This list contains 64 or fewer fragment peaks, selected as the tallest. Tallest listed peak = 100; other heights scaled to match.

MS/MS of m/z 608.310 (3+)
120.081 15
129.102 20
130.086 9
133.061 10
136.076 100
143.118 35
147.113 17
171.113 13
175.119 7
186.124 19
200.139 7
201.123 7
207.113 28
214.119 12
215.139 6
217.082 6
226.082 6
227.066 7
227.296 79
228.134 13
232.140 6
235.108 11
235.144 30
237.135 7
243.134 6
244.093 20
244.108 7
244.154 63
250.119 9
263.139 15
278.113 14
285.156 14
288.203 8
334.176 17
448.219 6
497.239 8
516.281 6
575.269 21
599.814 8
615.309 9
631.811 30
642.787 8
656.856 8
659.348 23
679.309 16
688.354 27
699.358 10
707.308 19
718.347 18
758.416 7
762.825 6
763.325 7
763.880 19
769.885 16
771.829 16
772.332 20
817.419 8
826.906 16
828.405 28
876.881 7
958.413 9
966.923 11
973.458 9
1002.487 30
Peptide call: GLNYIIM(ox)GQVGEDGRGK [very strong]
Modified residues: oxidation on M7; Theoretical neutral mass: 1821.9043 Da; Explained intensity: 38%; Backbone bonds with an ion: 9 of 16; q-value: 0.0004; Observed mass: 1821.908 Da
Explained peaks: 147.11 y1; 718.35 y7; 817.42 y8; 1002.49 y10; 575.27 y11++; 631.81 y12++; 688.35 y13++; 769.89 y14++; 826.91 y15++; 171.11 b2; 285.16 b3; 448.22 b4; 129.10 y1-H2O; 130.09 y1-NH3; 186.12 y2-H2O; 599.81 y12-CH4SO++; 143.12 a2; 136.08 Y immonium

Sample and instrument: The biological source of the sample is Homo sapiens. Protein digestion was performed with trypsin. The instrument in this experiment was Orbitrap Exploris 480; ions were fragmented by HCD.